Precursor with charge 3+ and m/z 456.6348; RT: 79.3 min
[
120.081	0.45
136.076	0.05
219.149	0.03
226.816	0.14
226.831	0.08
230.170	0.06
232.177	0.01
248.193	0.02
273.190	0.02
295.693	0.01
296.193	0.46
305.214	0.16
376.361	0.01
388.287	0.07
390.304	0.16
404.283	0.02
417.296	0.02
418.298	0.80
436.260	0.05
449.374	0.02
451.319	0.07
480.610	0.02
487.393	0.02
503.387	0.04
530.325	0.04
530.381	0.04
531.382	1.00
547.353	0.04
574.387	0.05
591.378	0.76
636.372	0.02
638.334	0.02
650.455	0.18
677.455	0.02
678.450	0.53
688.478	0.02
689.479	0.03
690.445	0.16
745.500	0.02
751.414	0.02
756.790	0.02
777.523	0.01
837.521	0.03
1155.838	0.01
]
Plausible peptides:
1. (+304.21)-LIFVGT(-18.01)K(+304.21) (toss-up, 45%)
2. (+304.21)-ILFVGT(-18.01)K(+304.21) (toss-up, 45%)
Peak labels under the best match:
120.081 F immonium
296.193 y3++
305.214 cleaved tag
390.304 a1+
418.298 b1+
451.319 y1+
503.387 a2+
531.382 b2+
591.378 y3+
650.455 a3+
678.450 b3+
690.445 y4+
777.523 b4+
837.521 y5+

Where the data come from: enzyme=trypsin. Tandem mass spectra were obtained on Orbitrap Fusion Lumos.